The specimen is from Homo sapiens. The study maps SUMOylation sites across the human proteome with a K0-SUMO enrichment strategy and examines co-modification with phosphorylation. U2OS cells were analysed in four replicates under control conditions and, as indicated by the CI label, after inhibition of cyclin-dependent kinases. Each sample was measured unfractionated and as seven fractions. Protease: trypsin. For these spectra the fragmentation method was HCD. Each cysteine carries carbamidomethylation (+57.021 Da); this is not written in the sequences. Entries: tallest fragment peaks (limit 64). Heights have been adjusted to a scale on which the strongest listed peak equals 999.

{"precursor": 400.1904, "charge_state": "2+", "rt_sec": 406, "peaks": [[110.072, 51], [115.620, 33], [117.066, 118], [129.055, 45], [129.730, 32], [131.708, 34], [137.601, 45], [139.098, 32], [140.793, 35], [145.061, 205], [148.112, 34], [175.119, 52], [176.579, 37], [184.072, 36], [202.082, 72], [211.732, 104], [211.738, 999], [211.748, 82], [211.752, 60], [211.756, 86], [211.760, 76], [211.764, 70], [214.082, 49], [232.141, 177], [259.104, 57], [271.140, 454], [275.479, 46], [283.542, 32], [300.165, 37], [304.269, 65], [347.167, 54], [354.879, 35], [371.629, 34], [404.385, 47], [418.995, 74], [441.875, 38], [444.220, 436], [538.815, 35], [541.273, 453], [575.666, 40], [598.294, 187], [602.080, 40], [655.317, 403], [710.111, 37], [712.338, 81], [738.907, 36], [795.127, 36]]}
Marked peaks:
- y1 +R, 175.119
- y2 +G, 232.141
- y3 +N[+0.9840], 347.167
- y4 +P, 444.220
- y5 +P, 541.273
- y5++, 271.140
- y6 +G, 598.294
- y7 +G, 655.317
- y8 +G, 712.338
- b2 +SG, 145.061
- b3 +G, 202.082
- b4 +G, 259.104
- b3-H2O, 184.072
- a2, 117.066
Candidate peptides:
* SGGGPPN[+0.9840]GR | firm
Modifications: deamidation on N7; Formula: C31H50N12O13; Monoisotopic mass: 798.3620 Da; Precursor error: +5.3 ppm; Matched intensity: 52%; Bonds covered: 8 of 8; Source protein: Serine/threonine-protein phosphatase 1 regulatory subunit 10 (PPP1R10, Q96QC0); Organism: Homo sapiens; Observed mass: 798.366 Da; Order taken from the database: none